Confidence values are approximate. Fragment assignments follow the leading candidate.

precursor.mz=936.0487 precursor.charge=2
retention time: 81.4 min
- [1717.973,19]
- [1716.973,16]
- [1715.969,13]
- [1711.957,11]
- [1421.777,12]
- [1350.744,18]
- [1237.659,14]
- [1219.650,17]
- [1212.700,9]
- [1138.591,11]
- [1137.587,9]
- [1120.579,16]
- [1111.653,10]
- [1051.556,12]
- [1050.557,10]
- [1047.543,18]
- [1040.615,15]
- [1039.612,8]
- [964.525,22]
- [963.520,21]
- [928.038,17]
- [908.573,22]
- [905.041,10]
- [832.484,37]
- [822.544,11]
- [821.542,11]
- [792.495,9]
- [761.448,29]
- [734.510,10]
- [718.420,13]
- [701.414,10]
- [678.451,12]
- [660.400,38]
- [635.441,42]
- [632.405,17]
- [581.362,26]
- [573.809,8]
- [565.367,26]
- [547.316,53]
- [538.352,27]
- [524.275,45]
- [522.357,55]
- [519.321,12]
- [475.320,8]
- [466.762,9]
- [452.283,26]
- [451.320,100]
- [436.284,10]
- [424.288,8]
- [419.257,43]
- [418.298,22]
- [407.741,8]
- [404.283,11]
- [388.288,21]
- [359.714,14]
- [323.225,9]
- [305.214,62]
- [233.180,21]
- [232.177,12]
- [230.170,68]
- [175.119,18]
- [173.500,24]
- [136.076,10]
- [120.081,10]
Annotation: 451.320 (y_1 +K[TMTpro]) | 522.357 (y_2 +A) | 635.441 (y_3 +L) | 734.510 (y_4 +V) | 821.542 (y_5 +S) | 908.573 (y_6 +S) | 1039.612 (y_7 +M) | 419.257 (b_1 +[TMTpro]-N) | 547.316 (b_2 +Q) | 660.400 (b_3 +L) | 761.448 (b_4 +T) | 832.484 (b_5 +A) | 963.520 (b_6 +M) | 1050.557 (b_7 +S) | 1137.587 (b_8 +S) | 519.321 (a_2) | 632.405 (a_3) | 305.214 (cleaved tag) | 964.525 (b_6 iso1) | 1051.556 (b_7 iso1) | 1138.591 (b_8 iso1)
Ranking:
1. [TMTpro]-NQLTAMSSVLAK[TMTpro] - 0.99
Mass error: -0.8 ppm
Matched intensity: 47%
Protein match: Eukaryotic translation initiation factor 3 subunit A (Eif3a, Q1JU68)
Residues: 521-532
Organism: Rattus norvegicus

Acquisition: The sample under study is from Rattus norvegicus. Sample conditions: material: whole brain. The protease here was trypsin. The measurements used Orbitrap Fusion as the mass spectrometer and HCD for fragmentation.